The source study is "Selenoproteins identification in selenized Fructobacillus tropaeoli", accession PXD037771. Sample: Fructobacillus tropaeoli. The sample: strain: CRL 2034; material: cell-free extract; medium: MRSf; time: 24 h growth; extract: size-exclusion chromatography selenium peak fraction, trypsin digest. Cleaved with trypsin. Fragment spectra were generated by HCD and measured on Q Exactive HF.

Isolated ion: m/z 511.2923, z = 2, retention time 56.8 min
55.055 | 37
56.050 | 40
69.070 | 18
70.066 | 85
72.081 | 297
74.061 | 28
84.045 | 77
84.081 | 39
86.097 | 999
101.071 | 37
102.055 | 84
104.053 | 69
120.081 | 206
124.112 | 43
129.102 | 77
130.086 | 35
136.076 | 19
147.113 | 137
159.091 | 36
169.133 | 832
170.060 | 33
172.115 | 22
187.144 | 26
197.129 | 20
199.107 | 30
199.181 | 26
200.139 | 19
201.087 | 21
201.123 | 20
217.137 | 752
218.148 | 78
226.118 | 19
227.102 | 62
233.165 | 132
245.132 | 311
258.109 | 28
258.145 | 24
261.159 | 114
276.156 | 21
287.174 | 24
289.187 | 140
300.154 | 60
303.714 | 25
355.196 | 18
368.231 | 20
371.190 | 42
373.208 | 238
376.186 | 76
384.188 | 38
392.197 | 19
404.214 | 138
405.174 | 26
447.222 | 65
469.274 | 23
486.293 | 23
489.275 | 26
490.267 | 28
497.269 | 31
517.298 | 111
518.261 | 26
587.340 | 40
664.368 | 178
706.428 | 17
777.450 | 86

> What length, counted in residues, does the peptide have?
9 residues.

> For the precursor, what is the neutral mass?
Evaluating 2 × (m/z − 1.00728) gives 1020.570 Da.

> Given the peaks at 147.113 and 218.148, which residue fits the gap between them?
The distance between the peaks is 71.035, which fits the residue mass of alanine (A), 71.037.

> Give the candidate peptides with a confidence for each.
LMIFIDAAK
Confidence: 0.99

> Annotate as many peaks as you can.
86.10 -> immonium L/I; 217.14 -> a2; 245.13 -> b2; 120.08 -> immonium F; 664.37 -> y6; 289.19 -> y3; 404.21 -> y4; 147.11 -> y1; 233.17 -> int. IF-CO; 261.16 -> int. IF; 517.30 -> y5; 777.45 -> y7; 218.15 -> y2; 129.10 -> y1-H2O; 376.19 -> int. FID; 104.05 -> immonium M; 447.22 -> int. FIDA; 300.15 -> int. IDA; 371.19 -> int. IDAA; 84.08 -> immonium K-NH3; 130.09 -> y1-NH3; 258.11 -> int. DAA; 201.12 -> y2-NH3; 392.20 -> int. MIF; 200.14 -> y2-H2O

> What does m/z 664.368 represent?
That peak, m/z 664.368, is y6: the last 6 residues (FIDAAK), charge 1+.

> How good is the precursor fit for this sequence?
From the calculated m/z, 511.2912, an error of +2.2 ppm follows.

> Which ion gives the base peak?
m/z 86.097: immonium L/I, the immonium ion of leucine or isoleucine.

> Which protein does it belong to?
ribose-phosphate diphosphokinase (R53137_KAKDMLNK_00199, A0ABM9MN00), residues 73 to 81 (not unique: other genes encoding it, 1).